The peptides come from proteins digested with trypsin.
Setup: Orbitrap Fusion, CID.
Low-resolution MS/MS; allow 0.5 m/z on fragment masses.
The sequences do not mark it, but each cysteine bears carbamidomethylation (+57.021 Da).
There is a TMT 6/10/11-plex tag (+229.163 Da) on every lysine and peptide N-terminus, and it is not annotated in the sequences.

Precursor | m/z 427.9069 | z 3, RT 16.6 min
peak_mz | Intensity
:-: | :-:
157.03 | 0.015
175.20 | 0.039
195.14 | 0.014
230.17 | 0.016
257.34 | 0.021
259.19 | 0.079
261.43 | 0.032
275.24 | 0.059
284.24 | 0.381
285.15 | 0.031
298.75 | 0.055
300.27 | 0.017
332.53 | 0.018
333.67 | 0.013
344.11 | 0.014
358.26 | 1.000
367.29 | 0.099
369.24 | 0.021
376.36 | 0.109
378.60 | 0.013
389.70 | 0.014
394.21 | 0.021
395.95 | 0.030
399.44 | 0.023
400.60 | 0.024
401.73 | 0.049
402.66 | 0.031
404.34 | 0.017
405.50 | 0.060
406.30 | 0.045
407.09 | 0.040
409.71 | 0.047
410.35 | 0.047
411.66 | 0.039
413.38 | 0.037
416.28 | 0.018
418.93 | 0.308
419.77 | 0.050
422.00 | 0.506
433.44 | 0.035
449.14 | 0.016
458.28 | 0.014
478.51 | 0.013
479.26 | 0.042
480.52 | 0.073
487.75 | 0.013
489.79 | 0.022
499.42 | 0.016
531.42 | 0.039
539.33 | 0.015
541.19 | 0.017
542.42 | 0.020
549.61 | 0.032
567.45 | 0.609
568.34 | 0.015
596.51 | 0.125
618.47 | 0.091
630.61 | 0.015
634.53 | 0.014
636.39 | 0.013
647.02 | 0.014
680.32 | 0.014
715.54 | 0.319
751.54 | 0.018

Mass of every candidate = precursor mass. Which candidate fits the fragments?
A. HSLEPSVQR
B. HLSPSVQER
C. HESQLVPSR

Answer: B (HLSPSVQER). Totals of matched b and y ions: 9 for A, 15 for B and 4 for C.

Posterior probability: 0.99
Peak labels: 358.26: y6^2+, 567.45: b3, 422.00: precursor-H2O^3+, 284.24: b3^2+, 715.54: y6, 376.36: b5^2+, 367.29: b1 or b5-H2O^2+, 618.47: y5, 480.52: b2, 401.73: y7^2+, 175.20: y1, 531.42: y4, 568.34: b3 isotope